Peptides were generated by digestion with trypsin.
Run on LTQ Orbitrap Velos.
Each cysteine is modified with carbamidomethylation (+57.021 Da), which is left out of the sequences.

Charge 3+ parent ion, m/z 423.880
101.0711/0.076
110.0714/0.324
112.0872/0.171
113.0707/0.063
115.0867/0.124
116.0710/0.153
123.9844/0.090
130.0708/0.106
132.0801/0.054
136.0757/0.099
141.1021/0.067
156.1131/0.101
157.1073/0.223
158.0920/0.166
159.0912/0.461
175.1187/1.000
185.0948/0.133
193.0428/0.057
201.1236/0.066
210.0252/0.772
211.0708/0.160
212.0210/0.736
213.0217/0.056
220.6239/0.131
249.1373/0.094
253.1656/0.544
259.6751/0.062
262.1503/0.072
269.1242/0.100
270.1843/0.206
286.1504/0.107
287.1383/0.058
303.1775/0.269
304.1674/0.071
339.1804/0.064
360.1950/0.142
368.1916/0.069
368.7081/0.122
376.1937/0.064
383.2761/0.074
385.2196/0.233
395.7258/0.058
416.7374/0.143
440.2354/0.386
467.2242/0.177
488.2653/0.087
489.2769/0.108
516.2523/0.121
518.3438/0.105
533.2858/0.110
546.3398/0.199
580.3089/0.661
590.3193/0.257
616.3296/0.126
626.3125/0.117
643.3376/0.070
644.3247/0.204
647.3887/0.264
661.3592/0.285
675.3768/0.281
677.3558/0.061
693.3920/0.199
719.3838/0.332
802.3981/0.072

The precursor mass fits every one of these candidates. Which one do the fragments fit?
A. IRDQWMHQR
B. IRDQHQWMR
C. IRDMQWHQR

Chosen: C (IRDMQWHQR). Per candidate, the matched b and y ions number 5 for A, 2 for B and 8 for C.

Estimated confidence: 0.99
Ions assigned:
mz,ion
101.0711,imm Q
110.0714,imm H
112.0872,imm R-NH3
157.1073,y1-H2O
158.0920,y1-NH3
159.0912,imm W
175.1187,y1
220.6239,y3^2
253.1656,b2-NH3
286.1504,y2-NH3
303.1775,y2
368.1916,b3-NH3
385.2196,b3
440.2354,y3
488.2653,a4
516.2523,b4
626.3125,y4
644.3247,b5